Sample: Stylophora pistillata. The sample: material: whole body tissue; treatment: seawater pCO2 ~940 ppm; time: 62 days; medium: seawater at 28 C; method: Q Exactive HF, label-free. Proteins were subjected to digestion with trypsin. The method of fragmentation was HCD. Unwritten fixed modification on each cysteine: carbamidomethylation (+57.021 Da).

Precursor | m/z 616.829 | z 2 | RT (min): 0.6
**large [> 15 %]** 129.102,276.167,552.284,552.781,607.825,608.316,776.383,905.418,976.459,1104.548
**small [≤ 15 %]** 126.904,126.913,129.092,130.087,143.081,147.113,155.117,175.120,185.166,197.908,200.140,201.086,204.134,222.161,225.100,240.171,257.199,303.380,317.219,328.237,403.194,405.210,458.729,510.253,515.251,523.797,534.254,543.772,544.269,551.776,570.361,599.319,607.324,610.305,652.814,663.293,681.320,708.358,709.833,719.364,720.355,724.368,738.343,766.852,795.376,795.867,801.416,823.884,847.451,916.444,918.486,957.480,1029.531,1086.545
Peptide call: KKAELEEETR
Certainty: near certain, 99%
PTMs: none | Elemental formula: C51H89N15O20 | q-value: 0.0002 | Source protein: Radixin (RDX, A0A2B4SZL5) | Protein's organism: Stylophora pistillata | Observed mass: 1231.643 Da | Order not shown by the fragments: none
Fragment matches: 175.12 is y1 | 200.14 is int(KA) | 201.09 is int(AE) | 240.17 is b2-NH3 | 257.20 is b2 | 276.17 is y2 | 328.24 is b3 | 405.21 is y3 | 534.25 is y4 | 543.77 is y9-H2O 2+ | 544.27 is y9-NH3 2+ | 552.78 is y9 2+ | 570.36 is b5 | 607.83 is p-H2O 2+ | 608.32 is p-NH3 2+ | 663.29 is y5 | 776.38 is y6 | 905.42 is y7 | 957.48 is b8 | 976.46 is y8 | 1086.55 is y9-H2O | 1104.55 is y9